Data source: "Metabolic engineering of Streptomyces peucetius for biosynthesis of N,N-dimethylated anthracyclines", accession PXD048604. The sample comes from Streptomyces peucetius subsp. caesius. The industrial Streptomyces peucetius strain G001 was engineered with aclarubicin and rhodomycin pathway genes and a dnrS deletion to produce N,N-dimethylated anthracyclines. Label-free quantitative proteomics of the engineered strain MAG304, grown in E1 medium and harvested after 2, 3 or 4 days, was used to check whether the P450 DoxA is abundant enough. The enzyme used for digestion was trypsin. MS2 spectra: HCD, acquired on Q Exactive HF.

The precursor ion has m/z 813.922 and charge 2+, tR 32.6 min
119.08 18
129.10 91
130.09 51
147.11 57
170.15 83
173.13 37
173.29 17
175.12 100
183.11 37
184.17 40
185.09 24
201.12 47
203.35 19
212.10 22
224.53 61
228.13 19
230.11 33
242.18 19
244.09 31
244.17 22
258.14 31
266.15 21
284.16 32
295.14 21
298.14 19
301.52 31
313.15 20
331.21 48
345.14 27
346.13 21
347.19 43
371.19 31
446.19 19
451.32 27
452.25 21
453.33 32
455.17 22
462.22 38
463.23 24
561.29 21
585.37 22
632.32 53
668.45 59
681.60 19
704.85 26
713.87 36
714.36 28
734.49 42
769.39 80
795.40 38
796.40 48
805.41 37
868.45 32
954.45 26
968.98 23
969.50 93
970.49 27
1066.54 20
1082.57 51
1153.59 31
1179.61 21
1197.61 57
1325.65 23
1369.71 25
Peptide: VTTQN(deam)LTVHAVDAEK, probability 99%
Formula: C69H115N19O26
Calculated monoisotopic mass: 1625.8261 Da
Cleavages seen: 11 of 14
Source protein: Large ribosomal subunit protein uL3 (rplC, A0ABY6IA71)
Location: 174-188
Taxon: Streptomyces peucetius
Neutral mass: 1625.829 Da
Residues whose order the peaks leave open: V1-T2, N5-L6, A13-E14
Peak annotations:
119.08 18 ?
129.10 91 y1-H2O+
130.09 51 y1-NH3+
147.11 57 y1+
170.15 83 ?
173.13 37 a2+
173.29 17 ?
175.12 100 ?
183.11 37 b2-H2O+
184.17 40 ?
185.09 24 ?
201.12 47 b2+
203.35 19 ?
212.10 22 internal-TQ-H2O
224.53 61 ?
228.13 19 ?
230.11 33 internal-TQ
242.18 19 ?
244.09 31 internal-QN(deam)
244.17 22 ?
258.14 31 y2-H2O+
266.15 21 ?
284.16 32 b3-H2O+
295.14 21 ?
298.14 19 ?
301.52 31 ?
313.15 20 ?
331.21 48 ?
345.14 27 internal-TQN(deam)
346.13 21 ?
347.19 43 y3+
371.19 31 ?
446.19 19 internal-TTQN(deam)
451.32 27 ?
452.25 21 ?
453.33 32 ?
455.17 22 ?
462.22 38 y4+
463.23 24 ?
561.29 21 y5+
585.37 22 ?
632.32 53 y6+
668.45 59 ?
681.60 19 ?
704.85 26 y13-H2O++
713.87 36 y13++
714.36 28 ?
734.49 42 ?
769.39 80 y7+
795.40 38 ?
796.40 48 ?
805.41 37 p-NH3++
868.45 32 y8+
954.45 26 ?
968.98 23 ?
969.50 93 y9+
970.49 27 ?
1066.54 20 b10+
1082.57 51 ?
1153.59 31 ?
1179.61 21 y11-H2O+
1197.61 57 y11+
1325.65 23 y12+
1369.71 25 ?